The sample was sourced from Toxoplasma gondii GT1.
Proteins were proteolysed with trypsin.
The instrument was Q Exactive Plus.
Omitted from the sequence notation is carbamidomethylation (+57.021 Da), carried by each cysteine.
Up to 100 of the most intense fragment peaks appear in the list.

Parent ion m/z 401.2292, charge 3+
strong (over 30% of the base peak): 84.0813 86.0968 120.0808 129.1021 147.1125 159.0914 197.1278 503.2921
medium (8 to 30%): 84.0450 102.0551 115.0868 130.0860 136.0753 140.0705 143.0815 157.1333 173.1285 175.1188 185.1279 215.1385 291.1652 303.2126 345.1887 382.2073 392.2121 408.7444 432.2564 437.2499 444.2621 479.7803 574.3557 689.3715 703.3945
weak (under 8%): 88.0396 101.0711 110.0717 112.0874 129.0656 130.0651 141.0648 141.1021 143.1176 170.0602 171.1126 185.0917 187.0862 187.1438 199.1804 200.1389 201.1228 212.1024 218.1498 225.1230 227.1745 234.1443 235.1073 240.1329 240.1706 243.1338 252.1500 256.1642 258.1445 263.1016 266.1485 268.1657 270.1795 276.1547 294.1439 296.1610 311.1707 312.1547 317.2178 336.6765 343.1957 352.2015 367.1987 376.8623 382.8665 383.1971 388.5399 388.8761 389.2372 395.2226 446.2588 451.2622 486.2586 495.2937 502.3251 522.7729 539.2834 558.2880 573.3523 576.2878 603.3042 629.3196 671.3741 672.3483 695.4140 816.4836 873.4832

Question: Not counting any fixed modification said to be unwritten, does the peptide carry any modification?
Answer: None.

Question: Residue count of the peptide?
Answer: 10 residues long.

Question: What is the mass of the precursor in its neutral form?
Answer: Taking the proton mass 1.00728 off the m/z and then multiplying by 3 gives 1200.666 Da.

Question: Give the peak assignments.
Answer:
m/z 175.1188: y1 +R
m/z 303.2126: y2 +K
m/z 432.2564: y3 +E
m/z 503.2921: y4 +A
m/z 252.1500: y4^2+
m/z 689.3715: y5 +W
m/z 345.1887: y5^2+
m/z 437.2499: y7^2+ +AL
m/z 672.3483: y5-NH3
m/z 336.6765: y5-NH3^2+
m/z 212.1024: b2-H2O
m/z 311.1707: b3-H2O
m/z 312.1547: b3-NH3
m/z 382.2073: b4-H2O
m/z 495.2937: b5-H2O
m/z 101.0711: a1
m/z 395.2226: precursor-H2O^3+
m/z 84.0450: imm E-H2O
m/z 84.0813: imm K-NH3
m/z 86.0968: imm L/I
m/z 102.0551: imm E
m/z 112.0874: imm R-NH3
m/z 159.0914: imm W

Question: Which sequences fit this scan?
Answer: QTVALWAEKR [high]

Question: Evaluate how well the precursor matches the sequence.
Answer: Using the theoretical m/z of 401.2278, one obtains an error of +3.5 ppm.

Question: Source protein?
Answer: AMP-binding enzyme domain-containing protein (TGGT1_310080, S7USA9), residues 687 to 696.

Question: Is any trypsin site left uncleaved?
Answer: No cut occurred after K9, so the count is 1.

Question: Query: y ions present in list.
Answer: y1, y2, y3, y4, y5 and y7.